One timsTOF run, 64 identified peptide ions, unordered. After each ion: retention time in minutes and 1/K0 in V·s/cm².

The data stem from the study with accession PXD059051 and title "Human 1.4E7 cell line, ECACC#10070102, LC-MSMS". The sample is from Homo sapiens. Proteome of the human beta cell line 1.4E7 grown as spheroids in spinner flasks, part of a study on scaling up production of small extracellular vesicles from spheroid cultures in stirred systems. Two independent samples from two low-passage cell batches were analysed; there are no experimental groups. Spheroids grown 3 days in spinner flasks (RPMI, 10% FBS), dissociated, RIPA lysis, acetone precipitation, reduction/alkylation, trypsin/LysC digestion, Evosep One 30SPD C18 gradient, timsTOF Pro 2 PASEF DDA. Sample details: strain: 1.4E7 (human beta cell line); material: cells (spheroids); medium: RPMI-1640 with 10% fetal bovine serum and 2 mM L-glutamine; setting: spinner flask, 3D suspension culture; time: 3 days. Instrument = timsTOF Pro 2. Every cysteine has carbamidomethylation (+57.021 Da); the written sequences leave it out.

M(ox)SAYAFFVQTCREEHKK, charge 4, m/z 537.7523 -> 1/K0 0.794, RT 21.9 min
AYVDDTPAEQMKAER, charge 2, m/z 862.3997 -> 1/K0 1.076, RT 14.7 min
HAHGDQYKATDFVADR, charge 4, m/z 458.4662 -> 1/K0 0.761, RT 12.4 min
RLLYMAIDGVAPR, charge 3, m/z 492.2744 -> 1/K0 0.796, RT 31.2 min
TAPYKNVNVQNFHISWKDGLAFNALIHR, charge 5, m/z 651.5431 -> 1/K0 0.900, RT 36.0 min
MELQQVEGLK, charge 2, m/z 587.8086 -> 1/K0 0.883, RT 24.8 min
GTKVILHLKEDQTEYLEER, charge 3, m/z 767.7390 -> 1/K0 0.955, RT 21.5 min
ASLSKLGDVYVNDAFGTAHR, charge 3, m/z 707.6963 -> 1/K0 0.963, RT 30.2 min
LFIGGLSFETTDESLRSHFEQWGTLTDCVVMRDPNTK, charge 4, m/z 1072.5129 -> 1/K0 1.188, RT 42.0 min
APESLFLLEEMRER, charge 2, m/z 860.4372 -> 1/K0 1.126, RT 35.8 min
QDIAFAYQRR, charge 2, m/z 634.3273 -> 1/K0 0.936, RT 17.5 min
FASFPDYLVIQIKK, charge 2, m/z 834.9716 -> 1/K0 1.122, RT 38.0 min
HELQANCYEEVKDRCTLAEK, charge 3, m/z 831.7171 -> 1/K0 0.960, RT 14.6 min
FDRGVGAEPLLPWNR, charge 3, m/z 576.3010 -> 1/K0 0.846, RT 33.1 min
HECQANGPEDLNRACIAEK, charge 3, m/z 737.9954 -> 1/K0 0.950, RT 12.8 min
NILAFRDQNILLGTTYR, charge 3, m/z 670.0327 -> 1/K0 0.920, RT 35.7 min
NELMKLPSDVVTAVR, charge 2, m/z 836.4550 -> 1/K0 1.082, RT 32.5 min
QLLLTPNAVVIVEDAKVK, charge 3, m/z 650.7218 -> 1/K0 0.961, RT 37.7 min
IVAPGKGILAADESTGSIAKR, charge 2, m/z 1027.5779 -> 1/K0 1.243, RT 21.3 min
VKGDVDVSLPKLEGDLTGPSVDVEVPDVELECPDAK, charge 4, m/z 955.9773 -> 1/K0 1.068, RT 37.5 min
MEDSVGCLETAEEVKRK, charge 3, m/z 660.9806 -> 1/K0 0.870, RT 17.3 min
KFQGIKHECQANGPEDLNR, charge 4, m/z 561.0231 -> 1/K0 0.793, RT 10.0 min
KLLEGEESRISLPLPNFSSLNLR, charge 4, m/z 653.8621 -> 1/K0 0.963, RT 38.9 min
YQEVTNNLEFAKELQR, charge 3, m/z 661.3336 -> 1/K0 0.908, RT 29.1 min
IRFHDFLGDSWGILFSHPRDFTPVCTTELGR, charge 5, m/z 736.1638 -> 1/K0 0.951, RT 41.8 min
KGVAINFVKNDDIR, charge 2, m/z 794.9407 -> 1/K0 1.031, RT 20.1 min
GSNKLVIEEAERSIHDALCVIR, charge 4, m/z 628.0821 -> 1/K0 0.848, RT 39.9 min
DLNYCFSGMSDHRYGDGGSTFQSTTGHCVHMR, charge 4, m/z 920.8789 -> 1/K0 1.045, RT 24.3 min
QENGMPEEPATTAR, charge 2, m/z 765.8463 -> 1/K0 0.962, RT 12.0 min
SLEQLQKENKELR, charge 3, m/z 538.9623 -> 1/K0 0.812, RT 13.2 min
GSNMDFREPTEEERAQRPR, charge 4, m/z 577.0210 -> 1/K0 0.817, RT 12.1 min
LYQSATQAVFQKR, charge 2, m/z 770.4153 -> 1/K0 1.100, RT 18.4 min
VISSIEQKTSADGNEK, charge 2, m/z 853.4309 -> 1/K0 1.084, RT 9.4 min
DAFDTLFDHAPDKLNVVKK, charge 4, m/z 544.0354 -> 1/K0 0.777, RT 33.2 min
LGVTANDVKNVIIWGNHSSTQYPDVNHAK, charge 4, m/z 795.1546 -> 1/K0 0.960, RT 32.0 min
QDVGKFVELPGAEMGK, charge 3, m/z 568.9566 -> 1/K0 0.841, RT 29.0 min
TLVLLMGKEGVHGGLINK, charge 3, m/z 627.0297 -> 1/K0 0.923, RT 30.3 min
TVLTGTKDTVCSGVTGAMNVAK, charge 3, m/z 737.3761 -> 1/K0 1.012, RT 24.7 min
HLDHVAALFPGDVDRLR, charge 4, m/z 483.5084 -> 1/K0 0.837, RT 28.5 min
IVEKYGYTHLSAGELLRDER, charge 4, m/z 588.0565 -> 1/K0 0.874, RT 24.7 min
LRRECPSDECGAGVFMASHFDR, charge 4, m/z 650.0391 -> 1/K0 0.929, RT 22.9 min
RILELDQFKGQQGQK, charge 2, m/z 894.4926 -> 1/K0 1.092, RT 19.7 min
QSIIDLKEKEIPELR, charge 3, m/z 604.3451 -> 1/K0 0.859, RT 28.9 min
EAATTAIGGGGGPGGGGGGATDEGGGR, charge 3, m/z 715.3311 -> 1/K0 0.945, RT 13.0 min
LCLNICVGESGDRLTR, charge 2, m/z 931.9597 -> 1/K0 1.114, RT 29.6 min
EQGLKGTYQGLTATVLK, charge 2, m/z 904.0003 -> 1/K0 1.121, RT 29.2 min
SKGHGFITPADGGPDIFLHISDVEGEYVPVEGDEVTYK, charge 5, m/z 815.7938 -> 1/K0 1.047, RT 38.0 min
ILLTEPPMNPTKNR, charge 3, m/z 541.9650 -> 1/K0 0.831, RT 23.5 min
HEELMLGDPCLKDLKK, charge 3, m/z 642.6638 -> 1/K0 0.853, RT 23.1 min
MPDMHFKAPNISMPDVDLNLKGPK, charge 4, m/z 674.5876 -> 1/K0 0.927, RT 34.6 min
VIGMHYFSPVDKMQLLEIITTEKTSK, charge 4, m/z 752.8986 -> 1/K0 0.959, RT 38.7 min
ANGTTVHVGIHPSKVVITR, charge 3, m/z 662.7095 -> 1/K0 0.886, RT 16.1 min
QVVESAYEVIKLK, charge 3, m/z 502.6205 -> 1/K0 0.805, RT 28.8 min
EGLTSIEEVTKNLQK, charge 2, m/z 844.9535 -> 1/K0 1.114, RT 32.1 min
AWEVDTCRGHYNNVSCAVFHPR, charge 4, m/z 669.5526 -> 1/K0 0.913, RT 23.5 min
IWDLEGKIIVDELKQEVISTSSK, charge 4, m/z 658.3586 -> 1/K0 0.868, RT 42.1 min
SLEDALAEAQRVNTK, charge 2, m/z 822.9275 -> 1/K0 1.099, RT 28.7 min
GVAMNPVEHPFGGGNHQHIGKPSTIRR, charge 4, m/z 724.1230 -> 1/K0 0.936, RT 13.9 min
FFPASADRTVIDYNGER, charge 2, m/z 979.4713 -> 1/K0 1.182, RT 26.6 min
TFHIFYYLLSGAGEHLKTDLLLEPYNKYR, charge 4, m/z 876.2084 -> 1/K0 1.078, RT 42.2 min
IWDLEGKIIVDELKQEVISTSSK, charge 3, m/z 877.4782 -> 1/K0 1.018, RT 42.1 min
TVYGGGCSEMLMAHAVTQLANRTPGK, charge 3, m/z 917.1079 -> 1/K0 1.109, RT 33.9 min
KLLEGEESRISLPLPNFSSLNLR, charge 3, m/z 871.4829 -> 1/K0 1.003, RT 38.9 min
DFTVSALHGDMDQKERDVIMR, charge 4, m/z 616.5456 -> 1/K0 0.842, RT 28.2 min